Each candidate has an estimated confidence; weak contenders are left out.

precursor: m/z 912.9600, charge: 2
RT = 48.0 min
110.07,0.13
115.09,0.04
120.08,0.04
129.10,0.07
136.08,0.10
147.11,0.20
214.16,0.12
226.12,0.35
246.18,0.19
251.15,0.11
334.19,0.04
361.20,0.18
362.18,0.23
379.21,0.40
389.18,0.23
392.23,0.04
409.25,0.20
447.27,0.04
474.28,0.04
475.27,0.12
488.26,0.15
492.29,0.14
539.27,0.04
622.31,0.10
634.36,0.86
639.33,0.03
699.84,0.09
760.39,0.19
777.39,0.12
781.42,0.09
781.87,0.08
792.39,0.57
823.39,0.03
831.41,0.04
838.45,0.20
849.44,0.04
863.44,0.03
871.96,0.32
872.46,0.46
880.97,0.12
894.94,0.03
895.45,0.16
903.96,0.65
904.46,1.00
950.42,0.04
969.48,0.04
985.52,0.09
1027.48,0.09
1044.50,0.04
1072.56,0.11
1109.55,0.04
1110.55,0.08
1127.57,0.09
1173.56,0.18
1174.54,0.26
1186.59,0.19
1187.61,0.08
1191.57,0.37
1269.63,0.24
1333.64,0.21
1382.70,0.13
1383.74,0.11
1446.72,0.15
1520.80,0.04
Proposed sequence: QIHLM(ox)NSFGFPQYVK
ID confidence: confident, 99%
Calculated mass: 1823.9029 Da; Explained intensity: 82%; Protein match: Origin recognition complex subunit 4 (ORC4, O43929); Location: 214-228; Organism: Homo sapiens
Assigned peaks: y1 = 147.11 | y2 = 246.18 | y3 = 409.25 | y5 = 634.36 | y6 = 781.42 | y7 = 838.45 | y8 = 985.52 | y9 = 1072.56 | y10 = 1186.59 | y11 = 1333.64 | y12 = 1446.72 | y13^2+ = 792.39 | b3 = 379.21 | b4 = 492.29 | b5 = 639.33 | b9 = 1044.50 | b10 = 1191.57 | y1-18 = 129.10 | y11-64 = 1269.63 | y13-64^2+ = 760.39 | b3-18 = 361.20 | b3-17 = 362.18 | b4-18 = 474.28 | b4-17 = 475.27 | b5-17 = 622.31 | b7-17 = 823.39 | b8-18 = 969.48 | b9-17 = 1027.48 | b10-64 = 1127.57 | b10-18 = 1173.56 | b10-17 = 1174.54 | b12-18^2+ = 699.84 | b13-17^2+ = 781.87 | a2 = 214.16 | parent-64^2+ = 880.97 | parent-18^2+ = 903.96 | parent-17^2+ = 904.46 | internal PQ = 226.12 | internal IH = 251.15 | internal PQY = 389.18 | internal PQYV = 488.26 | immonium H = 110.07 | immonium F = 120.08 | immonium Y = 136.08

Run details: This sample is of Homo sapiens origin. The enzyme used for digestion was trypsin. Method used for fragmentation: HCD.